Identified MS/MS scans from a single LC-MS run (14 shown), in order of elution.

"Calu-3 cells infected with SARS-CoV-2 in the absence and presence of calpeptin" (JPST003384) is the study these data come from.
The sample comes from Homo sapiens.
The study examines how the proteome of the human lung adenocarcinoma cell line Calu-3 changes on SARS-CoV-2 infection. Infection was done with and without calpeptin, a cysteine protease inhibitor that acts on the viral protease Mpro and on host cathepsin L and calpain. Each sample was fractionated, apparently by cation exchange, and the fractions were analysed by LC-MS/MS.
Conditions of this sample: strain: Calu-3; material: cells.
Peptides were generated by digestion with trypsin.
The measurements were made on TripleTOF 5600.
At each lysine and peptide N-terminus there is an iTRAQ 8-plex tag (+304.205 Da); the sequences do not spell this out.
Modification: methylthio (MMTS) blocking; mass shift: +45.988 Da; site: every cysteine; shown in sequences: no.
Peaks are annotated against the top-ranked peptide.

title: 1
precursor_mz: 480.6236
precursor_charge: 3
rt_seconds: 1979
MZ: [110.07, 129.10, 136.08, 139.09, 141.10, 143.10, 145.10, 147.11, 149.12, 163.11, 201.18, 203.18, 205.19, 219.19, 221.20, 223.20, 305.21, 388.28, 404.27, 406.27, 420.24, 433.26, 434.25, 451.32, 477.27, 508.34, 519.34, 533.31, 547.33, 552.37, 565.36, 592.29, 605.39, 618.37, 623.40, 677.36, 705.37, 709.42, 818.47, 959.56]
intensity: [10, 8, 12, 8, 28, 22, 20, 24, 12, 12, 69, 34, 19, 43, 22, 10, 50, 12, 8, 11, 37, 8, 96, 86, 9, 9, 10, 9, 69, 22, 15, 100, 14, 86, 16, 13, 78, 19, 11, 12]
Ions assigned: 451.32 = y1+ +K; 565.36 = y2+ +N; 434.25 = b1+ +E; 547.33 = b2+ +L; 618.37 = b3+ +A; 519.34 = a2+; 305.21 = cleaved tag
Proposed peptide: ELALGSNK [0.90]
PTMs: only the fixed ones | Precursor mass error: -8.0 ppm | Matched intensity: 36% | Bonds covered: 5 of 7 | Protein match: Ribonuclease inhibitor (RNH1, P13489) | Protein's organism: Homo sapiens | Stretches of unproven order: L4-S6

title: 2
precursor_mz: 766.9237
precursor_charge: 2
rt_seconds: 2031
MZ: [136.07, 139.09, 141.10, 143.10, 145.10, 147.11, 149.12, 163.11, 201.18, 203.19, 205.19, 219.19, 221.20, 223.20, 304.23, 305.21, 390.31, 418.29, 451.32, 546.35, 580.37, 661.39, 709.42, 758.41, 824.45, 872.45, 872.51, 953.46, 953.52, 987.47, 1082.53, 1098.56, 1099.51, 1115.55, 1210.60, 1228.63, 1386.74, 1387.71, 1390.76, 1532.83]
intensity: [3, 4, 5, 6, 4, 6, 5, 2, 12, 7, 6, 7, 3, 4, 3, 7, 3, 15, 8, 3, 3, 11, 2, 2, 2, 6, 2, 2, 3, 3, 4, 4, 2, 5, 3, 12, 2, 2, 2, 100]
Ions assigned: 451.32 = y1+ +K; 580.37 = y2+ +E; 1115.55 = y6+; 418.29 = b1+ +L; 546.35 = b2+ +Q; 661.39 = b3+ +D; 824.45 = b4+ +Y; 1082.53 = b6+ +EE; 390.31 = a1+; 758.41 = prec-NH3++; 1532.83 = prec+; 136.07 = immonium Y; 305.21 = cleaved tag
Proposed peptide: LQDYEEK [0.99]
PTMs: only the fixed ones | Precursor mass error: -1.0 ppm | Matched intensity: 59% | Bonds covered: 6 of 6 | Protein match: Ezrin (EZR, P15311) | Protein's organism: Homo sapiens | Stretches of unproven order: none

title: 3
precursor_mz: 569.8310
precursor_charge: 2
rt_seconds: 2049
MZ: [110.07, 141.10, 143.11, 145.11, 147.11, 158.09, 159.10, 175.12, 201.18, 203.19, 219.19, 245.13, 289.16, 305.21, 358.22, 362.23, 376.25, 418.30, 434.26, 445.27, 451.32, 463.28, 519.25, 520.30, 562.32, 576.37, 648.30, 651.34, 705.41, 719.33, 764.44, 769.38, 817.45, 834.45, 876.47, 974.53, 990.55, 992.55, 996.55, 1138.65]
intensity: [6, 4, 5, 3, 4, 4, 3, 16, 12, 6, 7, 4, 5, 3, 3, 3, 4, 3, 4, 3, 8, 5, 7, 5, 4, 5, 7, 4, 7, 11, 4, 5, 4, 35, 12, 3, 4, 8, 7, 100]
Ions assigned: 175.12 = y1+ +R; 520.30 = b2+ +SQ; 651.34 = b3+ +M; 764.44 = b4+ +L; 158.09 = y1-NH3+; 245.13 = y2-NH3+; 1138.65 = prec+; 305.21 = cleaved tag
Proposed peptide: SQMLLSR [0.90]
PTMs: only the fixed ones | Precursor mass error: -0.7 ppm | Matched intensity: 41% | Bonds covered: 4 of 6 | Protein match: Protein NipSnap homolog 1 (NIPSNAP1, Q9BPW8) | Protein's organism: Homo sapiens | Stretches of unproven order: S1-Q2, L5-S6

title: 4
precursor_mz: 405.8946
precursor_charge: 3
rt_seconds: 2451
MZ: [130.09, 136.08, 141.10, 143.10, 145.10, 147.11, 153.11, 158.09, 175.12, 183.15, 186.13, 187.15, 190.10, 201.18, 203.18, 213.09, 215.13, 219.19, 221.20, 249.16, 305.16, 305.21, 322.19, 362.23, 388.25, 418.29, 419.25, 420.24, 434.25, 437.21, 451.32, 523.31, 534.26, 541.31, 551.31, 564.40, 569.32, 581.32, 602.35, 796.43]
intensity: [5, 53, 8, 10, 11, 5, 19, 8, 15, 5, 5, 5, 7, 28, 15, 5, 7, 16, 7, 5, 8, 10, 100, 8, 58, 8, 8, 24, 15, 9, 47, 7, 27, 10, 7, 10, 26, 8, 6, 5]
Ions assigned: 175.12 = y1+ +R; 322.19 = y2+ +F; 437.21 = y3+ +D; 534.26 = y4+ +P; 569.32 = b2+ +TY; 158.09 = y1-NH3+; 305.16 = y2-NH3+; 551.31 = b2-H2O+; 136.08 = immonium Y; 305.21 = cleaved tag
Proposed peptide: TYLPDFR [0.99]
PTMs: only the fixed ones | Precursor mass error: +1.4 ppm | Matched intensity: 41% | Bonds covered: 5 of 6 | Protein match: GDP-L-fucose synthase (GFUS, Q13630) | Protein's organism: Homo sapiens | Stretches of unproven order: T1-Y2

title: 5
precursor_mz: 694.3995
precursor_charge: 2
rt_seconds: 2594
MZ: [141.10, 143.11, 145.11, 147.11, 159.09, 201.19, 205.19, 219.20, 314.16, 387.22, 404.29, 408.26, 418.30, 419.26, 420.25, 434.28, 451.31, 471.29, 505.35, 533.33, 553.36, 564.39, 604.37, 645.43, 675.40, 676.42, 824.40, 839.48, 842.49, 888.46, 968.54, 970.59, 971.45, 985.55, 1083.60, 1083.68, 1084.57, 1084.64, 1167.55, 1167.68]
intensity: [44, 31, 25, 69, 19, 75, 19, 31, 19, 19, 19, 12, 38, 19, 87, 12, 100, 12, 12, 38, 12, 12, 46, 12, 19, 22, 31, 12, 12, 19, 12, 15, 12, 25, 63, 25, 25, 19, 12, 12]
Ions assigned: 420.25 = b1+ +D; 533.33 = b2+ +L; 604.37 = b3+ +A; 675.40 = b4+ +A; 824.40 = b5+ +C
Proposed peptide: DLAACIK [0.95]
PTMs: only the fixed ones | Precursor mass error: +1.4 ppm | Matched intensity: 20% | Bonds covered: 5 of 6 | Protein match: Isocitrate dehydrogenase [NADP] cytoplasmic (IDH1, O75874) | Protein's organism: Homo sapiens | Stretches of unproven order: I6-K7

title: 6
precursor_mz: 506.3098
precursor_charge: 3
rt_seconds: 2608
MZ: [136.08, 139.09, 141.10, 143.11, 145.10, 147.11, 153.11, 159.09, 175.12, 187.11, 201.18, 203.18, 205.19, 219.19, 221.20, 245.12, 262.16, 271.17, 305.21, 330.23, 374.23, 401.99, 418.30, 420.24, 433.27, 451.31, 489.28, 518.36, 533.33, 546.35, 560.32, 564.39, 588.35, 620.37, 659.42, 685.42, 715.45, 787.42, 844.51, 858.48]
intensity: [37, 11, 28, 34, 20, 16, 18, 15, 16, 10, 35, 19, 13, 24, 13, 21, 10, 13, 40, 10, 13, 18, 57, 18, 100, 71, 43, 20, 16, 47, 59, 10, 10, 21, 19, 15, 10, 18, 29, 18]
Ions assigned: 175.12 = y1+ +R; 262.16 = y2+ +S; 489.28 = y5+ +GAV; 560.32 = y6+ +A; 858.48 = y10+; 433.27 = b1+ +Q; 546.35 = b2+ +L; 844.51 = b6+; 245.12 = y2-NH3+; 518.36 = a2+
Proposed peptide: QLLAGGIAGAVSR [0.99]
PTMs: only the fixed ones | Precursor mass error: +2.4 ppm | Matched intensity: 36% | Bonds covered: 8 of 12 | Protein match: Mitochondrial adenyl nucleotide antiporter SLC25A24 (SLC25A24, Q6NUK1) | Protein's organism: Homo sapiens | Stretches of unproven order: A4-G6, G9-V11

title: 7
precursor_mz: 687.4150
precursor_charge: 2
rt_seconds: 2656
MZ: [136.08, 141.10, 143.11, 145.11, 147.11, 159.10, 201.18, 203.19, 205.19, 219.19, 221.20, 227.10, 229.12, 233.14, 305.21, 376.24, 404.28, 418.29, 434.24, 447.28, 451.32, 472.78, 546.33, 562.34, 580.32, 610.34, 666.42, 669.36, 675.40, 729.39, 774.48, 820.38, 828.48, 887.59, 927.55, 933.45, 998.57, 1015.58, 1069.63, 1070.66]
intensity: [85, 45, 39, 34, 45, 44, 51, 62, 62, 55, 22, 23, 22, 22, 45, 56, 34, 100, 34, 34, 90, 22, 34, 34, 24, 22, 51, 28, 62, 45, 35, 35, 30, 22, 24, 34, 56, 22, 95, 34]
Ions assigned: 729.39 = y6+; 828.48 = y7+ +V; 927.55 = y8+ +V; 998.57 = y9+ +A; 376.24 = b1+ +A; 447.28 = b2+ +A; 305.21 = cleaved tag
Proposed peptide: AAVVPLGTWR [0.90]
PTMs: only the fixed ones | Precursor mass error: +1.5 ppm | Matched intensity: 17% | Bonds covered: 4 of 9 | Protein match: 3-beta-hydroxysteroid-Delta(8),Delta(7)-isomerase (EBP, Q15125) | Protein's organism: Homo sapiens | Stretches of unproven order: P5-R10

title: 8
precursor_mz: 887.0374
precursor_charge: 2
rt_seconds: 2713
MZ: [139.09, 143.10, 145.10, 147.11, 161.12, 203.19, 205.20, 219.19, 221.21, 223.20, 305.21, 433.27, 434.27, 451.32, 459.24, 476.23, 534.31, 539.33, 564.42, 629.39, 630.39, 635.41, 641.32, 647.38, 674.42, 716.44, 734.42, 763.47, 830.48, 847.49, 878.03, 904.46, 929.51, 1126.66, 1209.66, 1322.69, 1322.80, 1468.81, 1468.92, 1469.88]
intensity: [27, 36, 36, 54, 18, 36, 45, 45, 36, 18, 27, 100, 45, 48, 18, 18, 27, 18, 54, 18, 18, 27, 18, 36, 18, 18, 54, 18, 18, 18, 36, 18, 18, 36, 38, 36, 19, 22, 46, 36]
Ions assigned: 451.32 = y1+ +K; 1126.66 = y7+; 433.27 = b1+ +Q; 534.31 = b2+ +T; 647.38 = b3+ +L; 734.42 = b4+ +S; 1209.66 = b8+; 1322.80 = y9-H2O+; 629.39 = b3-H2O+; 630.39 = b3-NH3+; 830.48 = b5-NH3+; 878.03 = prec-H2O++; 305.21 = cleaved tag
Proposed peptide: QTLSIYQALK [0.98]
PTMs: only the fixed ones | Precursor mass error: -3.1 ppm | Matched intensity: 37% | Bonds covered: 6 of 9 | Protein match: Plectin (PLEC, Q15149) | Protein's organism: Homo sapiens | Stretches of unproven order: I5-A8

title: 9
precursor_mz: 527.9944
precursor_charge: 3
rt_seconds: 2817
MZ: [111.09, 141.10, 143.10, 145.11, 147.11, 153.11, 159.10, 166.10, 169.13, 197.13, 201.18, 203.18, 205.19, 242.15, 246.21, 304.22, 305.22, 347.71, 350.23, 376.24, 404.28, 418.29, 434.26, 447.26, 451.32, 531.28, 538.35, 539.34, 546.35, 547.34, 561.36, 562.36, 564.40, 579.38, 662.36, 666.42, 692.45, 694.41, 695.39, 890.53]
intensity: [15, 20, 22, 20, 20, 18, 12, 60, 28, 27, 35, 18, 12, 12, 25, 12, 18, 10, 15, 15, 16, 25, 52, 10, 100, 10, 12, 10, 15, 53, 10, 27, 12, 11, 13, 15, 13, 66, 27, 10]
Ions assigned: 451.32 = y1+ +K; 579.38 = y2+ +Q; 692.45 = y3+ +L; 434.26 = b1+ +E; 547.34 = b2+ +L; 694.41 = b3+ +F; 890.53 = b5+ +PV; 562.36 = y2-NH3+; 666.42 = a3+
Proposed peptide: ELFPVLQK [0.90]
PTMs: only the fixed ones | Precursor mass error: -8.7 ppm | Matched intensity: 38% | Bonds covered: 6 of 7 | Protein match: Integrator complex assembly factor BRAT1 (BRAT1, Q6PJG6) | Protein's organism: Homo sapiens | Stretches of unproven order: P4-V5

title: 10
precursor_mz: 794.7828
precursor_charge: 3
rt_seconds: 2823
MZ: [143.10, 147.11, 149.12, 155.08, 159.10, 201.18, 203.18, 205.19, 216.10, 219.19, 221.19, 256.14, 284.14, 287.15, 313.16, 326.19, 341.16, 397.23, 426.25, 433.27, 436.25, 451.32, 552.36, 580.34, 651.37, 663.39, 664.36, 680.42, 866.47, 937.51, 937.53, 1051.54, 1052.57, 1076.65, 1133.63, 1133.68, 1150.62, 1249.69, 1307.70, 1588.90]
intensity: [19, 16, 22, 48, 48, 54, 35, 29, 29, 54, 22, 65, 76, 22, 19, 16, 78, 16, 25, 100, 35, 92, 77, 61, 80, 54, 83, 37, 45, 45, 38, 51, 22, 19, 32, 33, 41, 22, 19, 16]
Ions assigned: 451.32 = y1+ +K; 552.36 = y2+ +T; 680.42 = y3+ +Q; 1076.65 = y6+ +PWI; 1133.68 = y7+ +G; 433.27 = b1+ +Q; 580.34 = b2+ +F; 651.37 = b3+ +A; 866.47 = b5+ +SQ; 937.51 = b6+ +A; 1051.54 = b7+ +N; 1150.62 = b8+ +V; 1249.69 = b9+ +V; 663.39 = y3-NH3+; 155.08 = internal GP; 216.10 = internal SQ; 341.16 = internal GPW
Proposed peptide: QFASQANVVGPWIQTK [0.99]
PTMs: only the fixed ones | Precursor mass error: -2.1 ppm | Matched intensity: 54% | Bonds covered: 12 of 15 | Protein match: Alpha-actinin-4 (ACTN4, O43707) | Protein's organism: Homo sapiens | Stretches of unproven order: S4-Q5, P11-I13

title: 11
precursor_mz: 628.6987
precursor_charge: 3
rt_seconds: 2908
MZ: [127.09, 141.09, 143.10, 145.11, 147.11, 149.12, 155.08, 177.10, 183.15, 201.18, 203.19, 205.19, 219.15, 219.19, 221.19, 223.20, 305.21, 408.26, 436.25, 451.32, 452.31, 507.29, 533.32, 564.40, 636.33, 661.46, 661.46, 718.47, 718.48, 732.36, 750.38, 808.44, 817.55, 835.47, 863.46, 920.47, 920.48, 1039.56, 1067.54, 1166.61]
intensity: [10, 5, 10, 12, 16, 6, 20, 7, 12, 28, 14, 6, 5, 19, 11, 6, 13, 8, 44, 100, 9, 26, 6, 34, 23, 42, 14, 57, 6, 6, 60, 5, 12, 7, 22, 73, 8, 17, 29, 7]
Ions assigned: 451.32 = y1+ +K; 564.40 = y2+ +L; 661.46 = y3+ +P; 718.48 = y4+ +G; 817.55 = y5+ +V; 436.25 = b1+ +M; 507.29 = b2+ +A; 636.33 = b3+ +E; 750.38 = b4+ +N; 863.46 = b5+ +L; 920.48 = b6+ +G; 1067.54 = b7+ +F; 1166.61 = b8+ +V; 732.36 = b4-H2O+; 408.26 = a1+; 835.47 = a5+; 127.09 = internal GP-CO; 155.08 = internal GP; 305.21 = cleaved tag
Proposed peptide: MAENLGFVGPLK [0.99]
PTMs: only the fixed ones | Precursor mass error: -3.0 ppm | Matched intensity: 59% | Bonds covered: 11 of 11 | Protein match: Succinate--CoA ligase [GDP-forming] subunit beta, mitochondrial (SUCLG2, Q96I99) | Protein's organism: Homo sapiens | Stretches of unproven order: none

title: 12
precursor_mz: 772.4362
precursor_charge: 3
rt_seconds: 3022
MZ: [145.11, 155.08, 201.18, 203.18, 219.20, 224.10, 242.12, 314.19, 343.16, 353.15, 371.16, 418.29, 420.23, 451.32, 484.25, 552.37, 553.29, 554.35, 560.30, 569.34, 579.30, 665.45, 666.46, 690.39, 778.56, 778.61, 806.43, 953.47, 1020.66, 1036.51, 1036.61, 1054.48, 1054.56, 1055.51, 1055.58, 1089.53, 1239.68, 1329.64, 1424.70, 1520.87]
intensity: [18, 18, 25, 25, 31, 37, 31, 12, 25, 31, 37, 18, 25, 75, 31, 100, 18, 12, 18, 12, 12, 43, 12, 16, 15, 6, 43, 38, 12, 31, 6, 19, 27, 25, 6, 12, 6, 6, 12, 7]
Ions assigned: 451.32 = y1+ +K; 552.37 = y2+ +T; 665.45 = y3+ +I; 1020.66 = y6+ +ELL; 554.35 = y7++ +S; 806.43 = b5+; 1424.70 = b11+; 560.30 = b3-H2O+; 1036.51 = b7-H2O+; 224.10 = internal PGS-H2O; 242.12 = internal PGS; 343.16 = internal TPGS; 371.16 = internal PGSE
Proposed peptide: DGTIDFTPGSELLITK [0.90]
PTMs: only the fixed ones | Precursor mass error: -0.6 ppm | Matched intensity: 50% | Bonds covered: 7 of 15 | Protein match: Unconventional myosin-Ic (MYO1C, O00159) | Protein's organism: Homo sapiens | Stretches of unproven order: D1-D5, F6-G9

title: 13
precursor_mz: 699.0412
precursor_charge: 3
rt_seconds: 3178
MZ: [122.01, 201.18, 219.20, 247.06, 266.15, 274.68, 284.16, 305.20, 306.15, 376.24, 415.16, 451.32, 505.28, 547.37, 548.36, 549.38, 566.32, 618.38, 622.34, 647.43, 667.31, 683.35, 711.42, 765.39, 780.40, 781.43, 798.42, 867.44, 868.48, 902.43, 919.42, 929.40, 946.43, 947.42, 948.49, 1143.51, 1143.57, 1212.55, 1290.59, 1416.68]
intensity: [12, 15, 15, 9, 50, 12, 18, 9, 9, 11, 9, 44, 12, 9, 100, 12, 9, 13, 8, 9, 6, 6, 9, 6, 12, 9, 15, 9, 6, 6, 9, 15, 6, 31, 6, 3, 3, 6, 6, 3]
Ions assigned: 451.32 = y1+ +K; 548.36 = y2+ +P; 274.68 = y2++; 647.43 = y3+ +V; 798.42 = b5+; 947.42 = b6+ +C; 1143.57 = b8+ +PV; 622.34 = b3-H2O+; 780.40 = b5-H2O+; 929.40 = b6-H2O+; 1212.55 = b9-H2O+; 919.42 = a6+
Proposed peptide: SFTASCPVSAFVPK [0.90]
PTMs: only the fixed ones | Precursor mass error: -4.1 ppm | Matched intensity: 48% | Bonds covered: 6 of 13 | Protein match: Oxaloacetate tautomerase FAHD1, mitochondrial (FAHD1, Q6P587) | Protein's organism: Homo sapiens | Stretches of unproven order: S1-S5, P7-V8, S9-F11

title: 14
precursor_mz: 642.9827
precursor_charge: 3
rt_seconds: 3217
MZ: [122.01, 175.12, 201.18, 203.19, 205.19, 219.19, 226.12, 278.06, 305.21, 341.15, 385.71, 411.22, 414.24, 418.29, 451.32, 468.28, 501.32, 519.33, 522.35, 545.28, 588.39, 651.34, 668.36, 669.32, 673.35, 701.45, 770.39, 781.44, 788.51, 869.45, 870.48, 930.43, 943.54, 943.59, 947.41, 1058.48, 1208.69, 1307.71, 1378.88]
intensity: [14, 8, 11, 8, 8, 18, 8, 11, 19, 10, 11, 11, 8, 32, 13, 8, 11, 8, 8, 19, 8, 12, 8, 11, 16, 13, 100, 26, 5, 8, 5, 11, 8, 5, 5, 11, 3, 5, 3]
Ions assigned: 545.28 = y5+; 770.39 = y7+ +PQ; 385.71 = y7++; 869.45 = y8+ +V; 418.29 = b1+ +I; 781.44 = b4+ +TCL; 930.43 = b5+ +C; 1058.48 = b6+ +Q; 501.32 = b2-H2O+; 226.12 = internal PQ; 278.06 = internal CQ
Proposed peptide: ITCLCQVPQNAANR [0.90]
PTMs: only the fixed ones | Precursor mass error: +0.6 ppm | Matched intensity: 49% | Bonds covered: 6 of 13 | Protein match: Alanine--tRNA ligase, cytoplasmic (AARS1, P49588) | Protein's organism: Homo sapiens | Stretches of unproven order: T2-L4, P8-Q9, N10-R14